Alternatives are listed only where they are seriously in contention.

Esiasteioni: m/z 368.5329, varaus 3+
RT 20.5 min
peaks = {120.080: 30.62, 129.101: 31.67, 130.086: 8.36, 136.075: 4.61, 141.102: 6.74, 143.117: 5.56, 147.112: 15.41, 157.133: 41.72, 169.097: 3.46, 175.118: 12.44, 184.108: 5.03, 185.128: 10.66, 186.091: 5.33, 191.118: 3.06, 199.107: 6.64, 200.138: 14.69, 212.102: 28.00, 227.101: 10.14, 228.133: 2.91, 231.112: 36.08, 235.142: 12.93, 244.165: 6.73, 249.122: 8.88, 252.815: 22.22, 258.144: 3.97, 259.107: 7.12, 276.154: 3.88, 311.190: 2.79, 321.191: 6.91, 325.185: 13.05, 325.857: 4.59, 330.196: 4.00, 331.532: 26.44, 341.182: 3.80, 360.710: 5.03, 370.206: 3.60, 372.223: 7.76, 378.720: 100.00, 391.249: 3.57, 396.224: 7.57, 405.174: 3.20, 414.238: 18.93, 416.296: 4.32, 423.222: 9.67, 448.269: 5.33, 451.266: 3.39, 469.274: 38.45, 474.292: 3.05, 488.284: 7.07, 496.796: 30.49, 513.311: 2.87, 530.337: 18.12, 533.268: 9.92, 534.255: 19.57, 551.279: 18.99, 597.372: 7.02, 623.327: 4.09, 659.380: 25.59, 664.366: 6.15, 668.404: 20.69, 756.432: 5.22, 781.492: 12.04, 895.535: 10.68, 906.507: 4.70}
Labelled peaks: y(1) +R 175.12; y(3) +LK 416.30; y(4) +N 530.34; y(5) +E 659.38; y(5)^2 330.20; y(6) +P 756.43; y(6)^2 378.72; y(6)^3 252.82; y(7)^2 +A 414.24; y(3)-17^2 200.14; y(4)-17 513.31; y(5)-18^2 321.19; y(6)-17^2 370.21; b(2)-18 259.11; a(2) 249.12; F immonium 120.08
Peptide: EFAPENLKR (confident)
Elemental formula: C49H78N14O15 | Monoisotopic mass: 1102.5771 Da | Mass error: -0.2 ppm | Share of listed intensity explained: 35% | From protein: Histone acetyltransferase type B catalytic subunit (hat-1, Q21484) | Protein positions: 286-294 | Organism: Caenorhabditis elegans

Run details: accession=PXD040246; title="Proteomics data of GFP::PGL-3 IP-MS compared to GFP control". The origin of the sample is Caenorhabditis elegans. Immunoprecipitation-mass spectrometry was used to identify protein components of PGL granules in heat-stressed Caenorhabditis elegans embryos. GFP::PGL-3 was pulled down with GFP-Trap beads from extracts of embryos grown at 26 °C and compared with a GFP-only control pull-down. Enzymatic digestion was performed using trypsin. These are HCD spectra acquired on Orbitrap Exploris 480.